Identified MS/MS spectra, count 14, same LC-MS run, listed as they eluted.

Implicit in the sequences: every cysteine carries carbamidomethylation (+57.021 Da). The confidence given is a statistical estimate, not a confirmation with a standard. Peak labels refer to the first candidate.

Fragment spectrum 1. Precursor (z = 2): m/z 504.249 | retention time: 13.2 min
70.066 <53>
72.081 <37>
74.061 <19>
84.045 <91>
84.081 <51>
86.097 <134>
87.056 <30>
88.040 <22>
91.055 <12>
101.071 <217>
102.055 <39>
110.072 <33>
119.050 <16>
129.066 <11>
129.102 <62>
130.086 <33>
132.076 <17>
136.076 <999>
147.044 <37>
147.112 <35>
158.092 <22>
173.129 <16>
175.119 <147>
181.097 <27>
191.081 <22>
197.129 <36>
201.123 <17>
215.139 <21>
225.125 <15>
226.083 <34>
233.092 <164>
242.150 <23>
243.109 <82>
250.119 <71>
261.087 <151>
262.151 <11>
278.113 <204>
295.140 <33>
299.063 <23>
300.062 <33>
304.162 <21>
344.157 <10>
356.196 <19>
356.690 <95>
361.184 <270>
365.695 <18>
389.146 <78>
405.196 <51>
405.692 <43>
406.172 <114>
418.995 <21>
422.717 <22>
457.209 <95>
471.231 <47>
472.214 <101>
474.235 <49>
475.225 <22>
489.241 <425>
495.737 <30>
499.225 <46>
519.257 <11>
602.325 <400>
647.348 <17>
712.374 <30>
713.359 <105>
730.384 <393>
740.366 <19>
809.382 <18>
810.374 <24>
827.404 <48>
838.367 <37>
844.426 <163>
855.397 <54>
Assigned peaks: y1 +R (175.119) | y2 +E (304.162) | y3 +G (361.184) | y4 +Q (489.241) | y5 +L (602.325) | y6 +Q (730.384) | y6^2 (365.695) | y7 +N (844.426) | y7^2 (422.717) | b2 +YN (278.113) | b3 +Q (406.172) | b4 +L (519.257) | y1-NH3 (158.092) | y3-NH3 (344.157) | y4-H2O (471.231) | y4-NH3 (472.214) | y6-H2O (712.374) | y6-NH3 (713.359) | y6-H2O^2 (356.690) | y7-NH3 (827.404) | b2-NH3 (261.087) | b3-NH3 (389.146) | a2 (250.119) | parent-NH3^2 (495.737) | internal QL (242.150) | internal NQ (243.109) | internal NQL (356.196) | imm(E-H2O) (84.045) | imm(L/I) (86.097) | imm(N) (87.056) | imm(Q) (101.071) | imm(E) (102.055) | imm(Y) (136.076)
Possible peptides:
1) YNQLQGER, probability 99%

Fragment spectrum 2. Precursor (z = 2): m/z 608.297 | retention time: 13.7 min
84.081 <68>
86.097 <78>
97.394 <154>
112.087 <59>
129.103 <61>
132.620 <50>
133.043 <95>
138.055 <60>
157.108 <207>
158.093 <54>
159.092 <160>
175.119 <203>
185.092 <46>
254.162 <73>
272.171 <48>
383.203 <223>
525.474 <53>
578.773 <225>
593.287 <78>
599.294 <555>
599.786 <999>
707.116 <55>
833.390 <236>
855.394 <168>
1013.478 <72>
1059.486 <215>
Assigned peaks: y1 +R (175.119) | y8 (833.390) | y10 +PE (1059.486) | b2 +RP (254.162) | b3 +E (383.203) | b9 (855.394) | y1-H2O (157.108) | y1-NH3 (158.093) | parent-H2O^2 (599.294) | parent-NH3^2 (599.786) | internal PS (185.092) | imm(R-NH3) (112.087) | imm(W) (159.092)
Possible peptides:
1) RPEPSSGGSWR, probability 99%

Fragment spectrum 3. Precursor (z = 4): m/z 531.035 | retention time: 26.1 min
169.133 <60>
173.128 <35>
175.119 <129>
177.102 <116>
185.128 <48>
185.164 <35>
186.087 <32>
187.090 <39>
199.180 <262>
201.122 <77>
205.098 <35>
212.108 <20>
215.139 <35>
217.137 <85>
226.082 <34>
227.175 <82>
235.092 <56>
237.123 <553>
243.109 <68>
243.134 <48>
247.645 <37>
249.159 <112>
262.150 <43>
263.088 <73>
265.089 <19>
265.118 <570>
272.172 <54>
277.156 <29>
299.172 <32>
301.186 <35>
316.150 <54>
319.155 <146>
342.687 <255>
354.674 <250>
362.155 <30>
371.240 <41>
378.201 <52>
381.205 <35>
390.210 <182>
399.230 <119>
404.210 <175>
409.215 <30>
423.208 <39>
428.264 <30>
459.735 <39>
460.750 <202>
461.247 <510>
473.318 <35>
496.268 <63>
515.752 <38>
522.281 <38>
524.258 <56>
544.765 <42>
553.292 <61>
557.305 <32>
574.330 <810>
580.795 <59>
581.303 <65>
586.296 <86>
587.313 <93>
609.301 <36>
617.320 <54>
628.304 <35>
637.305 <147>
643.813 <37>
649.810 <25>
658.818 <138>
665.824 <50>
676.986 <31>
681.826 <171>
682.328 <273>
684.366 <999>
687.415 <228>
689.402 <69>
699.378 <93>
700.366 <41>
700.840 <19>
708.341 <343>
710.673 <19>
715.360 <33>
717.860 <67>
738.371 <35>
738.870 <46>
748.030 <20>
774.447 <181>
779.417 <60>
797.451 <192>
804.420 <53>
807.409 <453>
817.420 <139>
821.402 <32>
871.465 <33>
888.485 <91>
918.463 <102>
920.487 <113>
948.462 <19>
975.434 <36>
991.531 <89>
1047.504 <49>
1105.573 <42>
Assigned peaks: y1 +R (175.119) | b3 +RHE (423.208) | b3^2 (212.108) | b4 +V (522.281) | b5 +D (637.305) | b5^2 (319.155) | b6 +A (708.341) | b6^2 (354.674) | b7 +V (807.409) | b7^2 (404.210) | b8 +L (920.487) | b8^2 (460.750) | a7 (779.417)
Possible peptides:
1) RHEVDAVLSNQNSIIAQAR, probability 90%

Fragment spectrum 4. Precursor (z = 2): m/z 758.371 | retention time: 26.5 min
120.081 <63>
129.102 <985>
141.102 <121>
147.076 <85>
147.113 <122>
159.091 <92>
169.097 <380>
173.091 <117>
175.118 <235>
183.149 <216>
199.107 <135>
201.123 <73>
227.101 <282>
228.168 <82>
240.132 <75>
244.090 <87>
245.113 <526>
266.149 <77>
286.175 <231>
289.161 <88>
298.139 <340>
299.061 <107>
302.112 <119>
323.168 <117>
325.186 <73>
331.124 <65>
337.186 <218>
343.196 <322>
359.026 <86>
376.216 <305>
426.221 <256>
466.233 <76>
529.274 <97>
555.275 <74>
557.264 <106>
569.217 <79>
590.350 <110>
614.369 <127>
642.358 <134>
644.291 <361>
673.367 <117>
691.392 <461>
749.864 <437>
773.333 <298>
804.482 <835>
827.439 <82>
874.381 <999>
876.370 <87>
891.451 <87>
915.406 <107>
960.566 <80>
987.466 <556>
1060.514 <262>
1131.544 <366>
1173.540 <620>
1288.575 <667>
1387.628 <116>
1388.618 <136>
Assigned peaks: y1 +R (175.118) | y2 +N (289.161) | y3 +H (426.221) | y4 +M (557.264) | y5 +S (644.291) | y6 +E (773.333) | y7 +T (874.381) | y8 +L (987.466) | y9 +W (1173.540) | y10 +D (1288.575) | y11 +V (1387.628) | b2 +KV (228.168) | b3 +D (343.196) | b4 +W (529.274) | b5 +L (642.358) | b3-H2O (325.186) | parent-NH3^2 (749.864) | internal DW (302.112) | imm(W) (159.091)
Possible peptides:
1) KVDWLTESMHNR, probability 99%

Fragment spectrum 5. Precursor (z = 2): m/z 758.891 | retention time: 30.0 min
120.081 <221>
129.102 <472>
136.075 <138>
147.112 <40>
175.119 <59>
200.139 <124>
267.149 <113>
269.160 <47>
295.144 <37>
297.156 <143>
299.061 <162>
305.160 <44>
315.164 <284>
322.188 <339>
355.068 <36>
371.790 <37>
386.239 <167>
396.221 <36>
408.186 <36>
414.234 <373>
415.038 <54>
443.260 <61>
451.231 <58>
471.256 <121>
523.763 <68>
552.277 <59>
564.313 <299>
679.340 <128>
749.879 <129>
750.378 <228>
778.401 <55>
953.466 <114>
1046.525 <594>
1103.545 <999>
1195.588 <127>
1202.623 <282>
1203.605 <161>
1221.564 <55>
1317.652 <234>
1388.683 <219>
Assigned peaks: y1 +R (175.119) | y2 +F (322.188) | y3 +E (451.231) | y4 +L (564.313) | y5 +D (679.340) | y6 +V (778.401) | y9 +PGN (1046.525) | y9^2 (523.763) | y10 +G (1103.545) | y10^2 (552.277) | y11 +V (1202.623) | y12 +D (1317.652) | y13 +A (1388.683) | b2 +KA (200.139) | b3 +D (315.164) | b4 +V (414.234) | b5 +G (471.256) | b10 (953.466) | b12 +LE (1195.588) | y2-NH3 (305.160) | b3-H2O (297.156) | b4-H2O (396.221) | a4 (386.239) | a5 (443.260) | parent-H2O^2 (749.879) | parent-NH3^2 (750.378) | imm(F) (120.081)
Possible peptides:
1) KADVGPGNVDLEFR, probability 99%

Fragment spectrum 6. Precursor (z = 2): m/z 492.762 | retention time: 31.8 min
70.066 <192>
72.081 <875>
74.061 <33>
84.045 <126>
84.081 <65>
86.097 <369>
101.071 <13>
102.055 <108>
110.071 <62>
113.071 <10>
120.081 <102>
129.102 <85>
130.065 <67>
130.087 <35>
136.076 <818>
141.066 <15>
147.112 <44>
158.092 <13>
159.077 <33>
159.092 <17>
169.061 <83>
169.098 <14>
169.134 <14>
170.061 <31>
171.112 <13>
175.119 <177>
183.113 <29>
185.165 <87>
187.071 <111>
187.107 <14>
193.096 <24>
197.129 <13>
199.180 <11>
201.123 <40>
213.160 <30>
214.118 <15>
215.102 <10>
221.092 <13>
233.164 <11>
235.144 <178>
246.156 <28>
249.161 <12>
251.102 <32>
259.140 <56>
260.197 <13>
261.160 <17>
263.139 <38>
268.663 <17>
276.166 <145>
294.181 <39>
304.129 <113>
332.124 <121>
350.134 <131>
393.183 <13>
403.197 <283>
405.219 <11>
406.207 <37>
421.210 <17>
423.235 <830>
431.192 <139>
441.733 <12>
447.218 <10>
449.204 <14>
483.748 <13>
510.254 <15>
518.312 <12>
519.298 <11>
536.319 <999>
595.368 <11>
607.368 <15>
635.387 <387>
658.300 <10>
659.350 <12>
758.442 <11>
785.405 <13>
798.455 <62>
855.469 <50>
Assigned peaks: y1 +R (175.119) | y2 +T (276.166) | y3 +F (423.235) | y4 +I (536.319) | y4^2 (268.663) | y5 +V (635.387) | y6 +Y (798.455) | y7 +G (855.469) | b2 +EG (187.071) | b3 +Y (350.134) | b4 +V (449.204) | y1-NH3 (158.092) | y2-NH3 (259.140) | y3-NH3 (406.207) | y4-H2O (518.312) | b2-H2O (169.061) | b3-H2O (332.124) | b4-H2O (431.192) | a1 (102.055) | a2 (159.077) | a4 (421.210) | internal VI-CO (185.165) | internal GY-CO (193.096) | internal VI (213.160) | internal GY (221.092) | internal IF-CO (233.164) | internal YV-CO (235.144) | internal IF (261.160) | internal YV (263.139) | imm(V) (72.081) | imm(T) (74.061) | imm(E-H2O) (84.045) | imm(L/I) (86.097) | imm(F) (120.081) | imm(Y) (136.076)
Possible peptides:
1) EGYVIFTR, probability 99%

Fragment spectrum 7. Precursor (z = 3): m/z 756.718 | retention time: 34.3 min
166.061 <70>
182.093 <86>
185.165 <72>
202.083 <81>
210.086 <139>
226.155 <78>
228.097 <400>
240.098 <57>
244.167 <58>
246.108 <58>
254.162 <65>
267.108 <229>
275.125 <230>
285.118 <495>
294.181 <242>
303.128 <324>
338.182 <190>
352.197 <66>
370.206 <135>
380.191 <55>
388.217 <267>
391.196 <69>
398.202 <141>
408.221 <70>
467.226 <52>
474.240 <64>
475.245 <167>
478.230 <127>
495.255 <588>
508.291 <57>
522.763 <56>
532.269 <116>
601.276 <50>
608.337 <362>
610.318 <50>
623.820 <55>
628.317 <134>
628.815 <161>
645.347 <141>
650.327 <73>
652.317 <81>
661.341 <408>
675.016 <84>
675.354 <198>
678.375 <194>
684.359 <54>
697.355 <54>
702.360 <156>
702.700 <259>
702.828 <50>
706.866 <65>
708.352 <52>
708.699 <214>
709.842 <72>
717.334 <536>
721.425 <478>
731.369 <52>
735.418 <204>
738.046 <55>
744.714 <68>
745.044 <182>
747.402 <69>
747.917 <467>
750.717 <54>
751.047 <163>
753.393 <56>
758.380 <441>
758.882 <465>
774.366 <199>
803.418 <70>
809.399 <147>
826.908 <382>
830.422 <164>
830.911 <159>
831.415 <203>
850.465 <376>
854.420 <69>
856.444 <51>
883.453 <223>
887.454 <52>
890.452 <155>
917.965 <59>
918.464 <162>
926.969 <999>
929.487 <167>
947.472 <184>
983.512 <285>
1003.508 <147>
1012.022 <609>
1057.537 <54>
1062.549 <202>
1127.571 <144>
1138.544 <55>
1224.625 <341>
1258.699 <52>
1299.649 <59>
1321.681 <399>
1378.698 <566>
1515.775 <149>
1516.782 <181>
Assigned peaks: y2 +FK (294.181) | y3 +N (408.221) | y4 +S (495.255) | y5 +I (608.337) | y6 +L (721.425) | y7 +E (850.465) | y9 +NY (1127.571) | y10 +P (1224.625) | y11 +P (1321.681) | y11^2 (661.341) | y12 +G (1378.698) | y13 +H (1515.775) | y13^2 (758.380) | y14^2 +H (826.908) | y15^2 +I (883.453) | y16^2 +S (926.969) | y17^2 +I (983.512) | y18^2 +G (1012.022) | y18^3 (675.016) | y19^2 +T (1062.549) | y19^3 (708.699) | b3 +GST (246.108) | b4 +G (303.128) | b8 (753.393) | b9 +H (890.452) | b10 +G (947.472) | b10^2 (474.240) | b11^2 +P (522.763) | b13^2 +PN (628.317) | b14^2 +Y (709.842) | b15^2 +E (774.366) | b16^2 +L (830.911) | b17^2 +I (887.454) | y3-NH3 (391.196) | y4-NH3 (478.230) | y16-H2O^2 (917.965) | y16-NH3^2 (918.464) | y18-NH3^2 (1003.508) | b3-H2O (228.097) | b4-H2O (285.118) | b5-H2O (398.202) | parent-H2O^3 (750.717) | parent-NH3^3 (751.047) | internal SN (202.083) | internal HH (275.125) | internal SIH (338.182) | b13^2 isotope (628.815) | y18^3 isotope (675.354) | y13^2 isotope (758.882) | b16^2 isotope (831.415) | y13 isotope (1516.782)
Possible peptides:
1) GSTGISIHHGPPNYELISNFK, probability 99%

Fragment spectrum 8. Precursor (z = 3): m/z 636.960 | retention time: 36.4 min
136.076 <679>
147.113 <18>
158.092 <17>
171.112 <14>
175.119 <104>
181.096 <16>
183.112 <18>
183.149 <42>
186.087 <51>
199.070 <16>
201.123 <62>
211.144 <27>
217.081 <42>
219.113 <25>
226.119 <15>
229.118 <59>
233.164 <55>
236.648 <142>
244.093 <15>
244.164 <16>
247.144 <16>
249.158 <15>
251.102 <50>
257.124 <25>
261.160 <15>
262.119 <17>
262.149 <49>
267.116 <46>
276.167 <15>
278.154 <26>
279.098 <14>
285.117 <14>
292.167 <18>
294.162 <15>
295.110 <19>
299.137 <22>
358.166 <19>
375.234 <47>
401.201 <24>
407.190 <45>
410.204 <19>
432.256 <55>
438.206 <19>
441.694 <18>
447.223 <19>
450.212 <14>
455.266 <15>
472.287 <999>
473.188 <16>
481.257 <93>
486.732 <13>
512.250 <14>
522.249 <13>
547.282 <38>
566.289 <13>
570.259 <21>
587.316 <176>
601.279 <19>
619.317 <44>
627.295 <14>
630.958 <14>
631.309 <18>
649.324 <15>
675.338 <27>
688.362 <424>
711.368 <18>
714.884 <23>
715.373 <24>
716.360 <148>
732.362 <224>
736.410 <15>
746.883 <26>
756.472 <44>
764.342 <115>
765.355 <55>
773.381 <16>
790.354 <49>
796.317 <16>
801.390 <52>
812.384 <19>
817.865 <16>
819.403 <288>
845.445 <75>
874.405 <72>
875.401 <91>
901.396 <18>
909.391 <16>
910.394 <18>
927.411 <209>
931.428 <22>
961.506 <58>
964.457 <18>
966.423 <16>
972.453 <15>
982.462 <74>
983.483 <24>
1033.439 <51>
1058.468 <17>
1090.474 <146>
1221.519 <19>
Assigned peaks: y1 +R (175.119) | y2 +S (262.149) | y3 +I (375.234) | y4 +P (472.287) | y4^2 (236.648) | y5 +D (587.316) | y5^2 (294.162) | y6 +T (688.362) | y7 +M (819.403) | y7^2 (410.204) | y8 +Y (982.462) | b2 +YK (292.167) | b3 +D (407.190) | b5 +LE (649.324) | b6 +D (764.342) | b7 +Y (927.411) | b8 +Y (1090.474) | b9 +M (1221.519) | y1-NH3 (158.092) | y4-NH3 (455.266) | y7-H2O (801.390) | y7-H2O^2 (401.201) | y8-H2O (964.457) | b5-H2O (631.309) | b7-H2O (909.391) | b7-NH3 (910.394) | parent-H2O^3 (630.958) | internal IS-H2O (183.112) | internal PI-CO (183.149) | internal TD-H2O (199.070) | internal IS (201.123) | internal PI (211.144) | internal TD (217.081) | internal DL (229.118) | internal DY-CO (251.102) | internal YM-CO (267.116) | internal DY (279.098) | internal YM (295.110) | internal DLED (473.188) | imm(Y) (136.076)
Possible peptides:
1) YKDLEDYYMTDPISR, probability 99%

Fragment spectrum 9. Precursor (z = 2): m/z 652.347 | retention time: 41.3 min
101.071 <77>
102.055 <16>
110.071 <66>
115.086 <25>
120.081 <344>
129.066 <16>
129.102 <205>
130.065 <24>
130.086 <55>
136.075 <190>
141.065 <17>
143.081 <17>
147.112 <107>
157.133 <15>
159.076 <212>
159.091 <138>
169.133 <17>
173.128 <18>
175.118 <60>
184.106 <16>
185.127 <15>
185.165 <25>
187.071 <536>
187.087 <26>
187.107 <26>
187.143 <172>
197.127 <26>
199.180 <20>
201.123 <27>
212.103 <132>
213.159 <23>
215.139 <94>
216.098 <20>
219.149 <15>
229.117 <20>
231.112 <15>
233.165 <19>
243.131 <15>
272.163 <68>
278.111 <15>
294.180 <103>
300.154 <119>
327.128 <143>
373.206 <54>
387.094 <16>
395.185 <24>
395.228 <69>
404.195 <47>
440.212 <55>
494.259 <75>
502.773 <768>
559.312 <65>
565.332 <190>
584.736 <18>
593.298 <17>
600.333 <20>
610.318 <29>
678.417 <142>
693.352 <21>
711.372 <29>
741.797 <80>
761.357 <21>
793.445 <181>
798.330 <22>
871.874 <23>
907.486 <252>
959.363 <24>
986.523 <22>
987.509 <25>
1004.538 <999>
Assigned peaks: y1 +K (147.112) | y2 +F (294.180) | y3 +T (395.228) | y5 +GL (565.332) | y6 +I (678.417) | y7 +D (793.445) | y8 +N (907.486) | y9 +P (1004.538) | y9^2 (502.773) | y10^2 +L (559.312) | b2 +DA (187.071) | b3 +L (300.154) | y1-H2O (129.102) | y1-NH3 (130.086) | y9-H2O (986.523) | y9-NH3 (987.509) | y9-NH3^2 (494.259) | a2 (159.076) | a3 (272.163) | internal AL-CO (157.133) | internal PN-CO (184.106) | internal AL (185.127) | internal LT-CO (187.143) | internal LT-H2O (197.127) | internal DI-CO (201.123) | internal PN (212.103) | internal LT (215.139) | internal DI (229.117) | internal PND (327.128) | internal LPND (440.212) | internal PNDIGL (610.318) | imm(F) (120.081)
Possible peptides:
1) DALPNDIGLTFK, probability 99%

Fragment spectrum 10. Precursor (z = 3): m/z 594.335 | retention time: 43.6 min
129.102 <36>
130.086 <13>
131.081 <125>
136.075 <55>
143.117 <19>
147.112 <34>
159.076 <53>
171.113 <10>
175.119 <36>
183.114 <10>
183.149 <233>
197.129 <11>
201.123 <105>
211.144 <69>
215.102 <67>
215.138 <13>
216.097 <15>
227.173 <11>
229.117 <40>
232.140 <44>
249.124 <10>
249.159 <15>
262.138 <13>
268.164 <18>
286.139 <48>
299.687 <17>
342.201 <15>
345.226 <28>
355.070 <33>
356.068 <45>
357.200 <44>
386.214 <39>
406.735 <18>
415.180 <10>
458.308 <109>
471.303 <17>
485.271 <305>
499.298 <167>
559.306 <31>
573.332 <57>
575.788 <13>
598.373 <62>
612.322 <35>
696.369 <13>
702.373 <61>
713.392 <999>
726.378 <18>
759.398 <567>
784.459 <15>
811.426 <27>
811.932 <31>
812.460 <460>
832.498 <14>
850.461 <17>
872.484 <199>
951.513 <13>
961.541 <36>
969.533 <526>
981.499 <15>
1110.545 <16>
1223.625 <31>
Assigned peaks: y1 +R (175.119) | y2 +G (232.140) | y3 +L (345.226) | y4 +L (458.308) | y5 +D (573.332) | y6 +E (702.373) | y7 +G (759.398) | y8 +I (872.484) | y9 +P (969.533) | y9^2 (485.271) | b4 (386.214) | b5 +I (499.298) | b6^2 +V (299.687) | b7 +D (713.392) | b7^2 (357.200) | b8 +V (812.460) | b8^2 (406.735) | b7-NH3 (696.369) | a5 (471.303) | internal TG-CO (131.081) | internal IG-CO (143.117) | internal TG (159.076) | internal IG (171.113) | internal PI-CO (183.149) | internal VP (197.129) | internal DL-CO (201.123) | internal PI (211.144) | internal VD (215.102) | internal LL (227.173) | internal DL (229.117) | internal PIG (268.164) | internal DLL (342.201) | internal IGED (415.180)
Possible peptides:
1) RTGAIVDVPIGEDLLGR, probability 99%

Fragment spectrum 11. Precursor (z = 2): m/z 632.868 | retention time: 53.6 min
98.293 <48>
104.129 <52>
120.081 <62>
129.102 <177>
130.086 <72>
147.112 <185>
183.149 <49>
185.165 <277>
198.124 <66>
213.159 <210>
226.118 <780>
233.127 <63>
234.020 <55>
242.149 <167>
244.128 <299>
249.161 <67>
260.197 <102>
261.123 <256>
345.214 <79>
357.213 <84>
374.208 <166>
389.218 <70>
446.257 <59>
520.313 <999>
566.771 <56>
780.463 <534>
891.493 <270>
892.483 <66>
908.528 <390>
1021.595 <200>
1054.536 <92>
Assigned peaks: y1 +K (147.112) | y2 +I (260.197) | y4 +PY (520.313) | y6 +FL (780.463) | y7 +Q (908.528) | y8 +L (1021.595) | b3 +GSV (244.128) | b4 +L (357.213) | y1-H2O (129.102) | y1-NH3 (130.086) | y7-NH3 (891.493) | y7-NH3^2 (446.257) | b3-H2O (226.118) | internal VL-CO (185.165) | internal VL (213.159) | internal PY-CO (233.127) | internal LQ (242.149) | internal PY (261.123) | internal LPY (374.208) | internal LQF (389.218) | imm(F) (120.081)
Possible peptides:
1) GSVLQFLPYIK, probability 99%

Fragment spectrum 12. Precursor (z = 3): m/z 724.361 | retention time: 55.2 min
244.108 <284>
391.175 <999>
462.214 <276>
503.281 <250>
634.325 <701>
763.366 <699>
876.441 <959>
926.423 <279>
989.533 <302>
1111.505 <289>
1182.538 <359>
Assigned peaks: y5 (503.281) | y6 +M (634.325) | y7 +E (763.366) | y8 +L (876.441) | y9 +L (989.533) | b8 (926.423) | b10 +GQ (1111.505) | b11 +A (1182.538)
Possible peptides:
1) KLGDDSYFGQALLEMGEGLK, probability 90%

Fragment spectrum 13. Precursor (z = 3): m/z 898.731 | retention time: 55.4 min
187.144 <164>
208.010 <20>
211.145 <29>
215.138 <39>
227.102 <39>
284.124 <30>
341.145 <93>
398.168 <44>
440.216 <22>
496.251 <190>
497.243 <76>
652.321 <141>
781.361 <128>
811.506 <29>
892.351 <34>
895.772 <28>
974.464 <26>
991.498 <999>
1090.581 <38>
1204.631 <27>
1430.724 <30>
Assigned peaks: y5 (652.321) | y6 +E (781.361) | y8 +PL (991.498) | y8^2 (496.251) | y9 +V (1090.581) | y10 +N (1204.631) | y12 +PE (1430.724) | y8-NH3 (974.464) | internal IT-CO (187.144) | internal PL (211.145) | internal IT (215.138) | internal PE (227.102) | internal GPE (284.124) | internal PEN (341.145) | internal GPEN (398.168) | internal PENV (440.216)
Possible peptides:
1) NITTDDDDWMGPENVPLEGFSWR, probability 90%

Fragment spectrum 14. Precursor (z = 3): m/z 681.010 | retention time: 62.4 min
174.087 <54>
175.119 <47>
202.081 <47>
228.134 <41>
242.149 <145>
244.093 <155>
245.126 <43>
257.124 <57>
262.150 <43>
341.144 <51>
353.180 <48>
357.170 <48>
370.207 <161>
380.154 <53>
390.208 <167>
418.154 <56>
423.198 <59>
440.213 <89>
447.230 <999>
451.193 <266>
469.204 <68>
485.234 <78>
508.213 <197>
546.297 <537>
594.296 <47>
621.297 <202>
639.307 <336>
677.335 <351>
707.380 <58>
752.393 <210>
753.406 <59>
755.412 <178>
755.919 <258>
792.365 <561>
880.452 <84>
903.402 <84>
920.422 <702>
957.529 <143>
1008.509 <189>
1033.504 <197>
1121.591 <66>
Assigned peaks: y1 +R (175.119) | y2 +S (262.150) | y4 +GA (390.208) | y5 +G (447.230) | y6 +V (546.297) | y7 +M (677.335) | y8 +D (792.365) | y9 +Q (920.422) | y10 +I (1033.504) | b3 +EGG (244.093) | b6 +GPA (469.204) | b8 +GL (639.307) | b9 +L (752.393) | b10 +Q (880.452) | b11 +Q (1008.509) | b12 +I (1121.591) | y2-NH3 (245.126) | y9-NH3 (903.402) | b5-H2O (380.154) | b6-H2O (451.193) | b7-H2O (508.213) | b8-H2O (621.297) | internal LQ (242.149) | internal QQ (257.124) | internal LQQ (370.207) | internal QIQD (485.234)
Possible peptides:
1) EGGGPAGLLQQIQDMVGGASR, probability 99%

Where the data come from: Conditions of this sample: material: salivary glands (mature females); extract: soluble protein, trypsin digest. The peptides come from proteins digested with trypsin. Spectra were acquired on Q Exactive Plus.